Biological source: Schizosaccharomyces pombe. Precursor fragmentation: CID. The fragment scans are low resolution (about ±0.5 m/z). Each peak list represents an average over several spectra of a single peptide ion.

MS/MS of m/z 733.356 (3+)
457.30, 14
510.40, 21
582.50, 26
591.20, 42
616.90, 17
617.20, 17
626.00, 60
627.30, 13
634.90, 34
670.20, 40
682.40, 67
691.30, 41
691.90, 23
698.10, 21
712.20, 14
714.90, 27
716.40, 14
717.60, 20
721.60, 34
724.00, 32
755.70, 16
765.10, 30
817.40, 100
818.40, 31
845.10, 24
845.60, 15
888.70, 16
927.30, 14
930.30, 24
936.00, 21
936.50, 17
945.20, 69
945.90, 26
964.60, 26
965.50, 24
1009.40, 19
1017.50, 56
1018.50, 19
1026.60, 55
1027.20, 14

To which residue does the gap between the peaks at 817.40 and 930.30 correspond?
That is a gap of 112.90, so it matches leucine or isoleucine (L/I) (residue mass 113.08).

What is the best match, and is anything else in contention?
1. SDSTQHVQQGLSLFC(cam)SIYK (99%)

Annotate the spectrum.
510.40: y4, 582.50: b11-H2O++, 591.20: b11++, 626.00: b12-H2O++, 634.90: b12++, 670.20: y5, 691.30: b13++, 765.10: b14++, 817.40: y6, 818.40: y6 isotope, 845.10: b15++, 888.70: b16++, 930.30: y7, 936.00: b17-H2O++, 945.20: b17++, 1017.50: y8, 1018.50: y8 isotope, 1026.60: b18++

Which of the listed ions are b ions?
b11, b12, b13, b14, b15, b16, b17 and b18.

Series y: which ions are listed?
y4, y5, y6, y7 and y8.

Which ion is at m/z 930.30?
m/z 930.30: y7, the last 7 residues (LFCSIYK), charge 1+.